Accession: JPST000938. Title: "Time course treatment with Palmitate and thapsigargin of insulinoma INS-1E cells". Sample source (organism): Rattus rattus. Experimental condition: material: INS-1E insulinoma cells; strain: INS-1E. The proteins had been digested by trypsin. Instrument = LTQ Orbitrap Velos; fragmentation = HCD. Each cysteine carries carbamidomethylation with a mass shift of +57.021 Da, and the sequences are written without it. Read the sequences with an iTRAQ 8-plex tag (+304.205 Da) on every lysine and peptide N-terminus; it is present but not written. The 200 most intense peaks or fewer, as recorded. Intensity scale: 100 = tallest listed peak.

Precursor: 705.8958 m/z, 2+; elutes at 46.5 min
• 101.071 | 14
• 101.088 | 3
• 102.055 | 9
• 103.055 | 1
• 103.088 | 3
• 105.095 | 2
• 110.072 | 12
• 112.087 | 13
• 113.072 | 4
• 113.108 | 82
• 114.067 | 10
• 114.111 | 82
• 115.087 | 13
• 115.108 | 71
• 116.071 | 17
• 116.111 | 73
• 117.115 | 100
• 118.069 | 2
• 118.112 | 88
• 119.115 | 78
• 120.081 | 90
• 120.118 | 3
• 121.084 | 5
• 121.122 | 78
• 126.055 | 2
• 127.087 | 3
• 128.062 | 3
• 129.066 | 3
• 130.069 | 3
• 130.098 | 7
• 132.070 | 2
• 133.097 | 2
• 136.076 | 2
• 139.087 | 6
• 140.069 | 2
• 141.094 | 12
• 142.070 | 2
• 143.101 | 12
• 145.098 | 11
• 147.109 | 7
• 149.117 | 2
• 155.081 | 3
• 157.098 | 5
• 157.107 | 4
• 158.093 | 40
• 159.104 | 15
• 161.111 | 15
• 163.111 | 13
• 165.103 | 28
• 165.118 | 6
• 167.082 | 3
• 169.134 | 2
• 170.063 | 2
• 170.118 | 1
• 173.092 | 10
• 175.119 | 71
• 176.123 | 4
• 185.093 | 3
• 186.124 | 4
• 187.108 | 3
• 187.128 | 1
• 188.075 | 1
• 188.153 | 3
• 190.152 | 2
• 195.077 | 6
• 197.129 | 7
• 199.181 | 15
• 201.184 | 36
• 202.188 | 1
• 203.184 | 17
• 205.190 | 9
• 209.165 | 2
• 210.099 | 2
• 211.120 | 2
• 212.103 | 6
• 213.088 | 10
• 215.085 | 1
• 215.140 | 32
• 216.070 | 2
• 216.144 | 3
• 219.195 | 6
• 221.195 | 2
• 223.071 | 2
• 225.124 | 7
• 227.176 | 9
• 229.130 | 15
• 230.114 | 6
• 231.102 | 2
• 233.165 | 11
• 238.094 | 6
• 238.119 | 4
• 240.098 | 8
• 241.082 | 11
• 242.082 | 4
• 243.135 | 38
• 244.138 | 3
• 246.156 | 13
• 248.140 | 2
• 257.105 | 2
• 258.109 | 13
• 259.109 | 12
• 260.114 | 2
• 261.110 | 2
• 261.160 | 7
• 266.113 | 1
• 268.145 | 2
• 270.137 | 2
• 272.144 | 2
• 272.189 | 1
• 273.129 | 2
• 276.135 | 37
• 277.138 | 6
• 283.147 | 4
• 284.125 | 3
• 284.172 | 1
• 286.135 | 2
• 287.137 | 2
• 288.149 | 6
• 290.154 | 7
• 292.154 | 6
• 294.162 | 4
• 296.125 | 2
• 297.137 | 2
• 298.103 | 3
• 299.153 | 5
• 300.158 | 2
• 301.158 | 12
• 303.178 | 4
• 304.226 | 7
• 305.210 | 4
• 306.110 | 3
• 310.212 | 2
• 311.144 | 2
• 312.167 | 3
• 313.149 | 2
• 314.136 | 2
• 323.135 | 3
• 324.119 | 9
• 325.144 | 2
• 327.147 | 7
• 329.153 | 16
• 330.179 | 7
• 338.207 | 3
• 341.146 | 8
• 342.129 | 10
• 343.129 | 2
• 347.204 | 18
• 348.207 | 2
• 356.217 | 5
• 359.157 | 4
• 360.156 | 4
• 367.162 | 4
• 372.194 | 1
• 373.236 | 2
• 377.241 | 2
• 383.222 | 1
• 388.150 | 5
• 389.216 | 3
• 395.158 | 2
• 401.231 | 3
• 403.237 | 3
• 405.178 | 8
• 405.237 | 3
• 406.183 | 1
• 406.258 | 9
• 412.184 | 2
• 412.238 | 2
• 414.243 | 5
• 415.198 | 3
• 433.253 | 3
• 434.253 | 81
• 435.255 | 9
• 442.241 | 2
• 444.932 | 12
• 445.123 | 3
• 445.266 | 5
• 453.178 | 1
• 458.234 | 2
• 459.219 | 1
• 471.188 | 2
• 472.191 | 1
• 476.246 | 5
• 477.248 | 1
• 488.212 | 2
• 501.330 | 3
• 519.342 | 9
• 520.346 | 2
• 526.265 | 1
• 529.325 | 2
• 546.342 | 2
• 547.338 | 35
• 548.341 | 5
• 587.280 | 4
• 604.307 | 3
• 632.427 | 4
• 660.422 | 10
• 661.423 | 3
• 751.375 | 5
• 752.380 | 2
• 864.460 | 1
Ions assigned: 101.071 immonium Q | 102.055 immonium E | 112.087 immonium R-NH3 | 113.108 reporter | 114.111 reporter | 115.108 reporter | 116.111 reporter | 117.115 reporter | 118.112 reporter | 119.115 reporter | 120.118 reporter | 121.122 reporter | 157.107 y1-H2O | 158.093 y1-NH3 | 175.119 y1 | 176.123 y1 isotope | 229.130 y2-NH3 | 230.114 y4-NH3++ | 246.156 y2 | 305.210 intact tag | 330.179 y3-NH3 | 341.146 QET-H2O internal | 347.204 y3 | 348.207 y3 isotope | 359.157 QET internal | 389.216 IFQ internal | 405.178 FQE internal | 406.183 FQE internal isotope | 406.258 a1 | 434.253 b1 | 435.255 b1 isotope | 458.234 y4-H2O | 459.219 y4-NH3 | 476.246 y4 | 477.248 y4 isotope | 519.342 a2 | 520.346 a2 isotope | 529.325 b2-H2O | 547.338 b2 | 548.341 b2 isotope | 587.280 y5-NH3 | 604.307 y5 | 632.427 a3 | 660.422 b3 | 661.423 b3 isotope | 751.375 y6 | 752.380 y6 isotope | 864.460 y7
Shortlist:
#1 ELIFQETAR, near certain, 99%
Molecular formula: C56[13C]7H103N16[15N]O19
Mass error: -3.6 ppm
Cleavages seen: 8 of 8
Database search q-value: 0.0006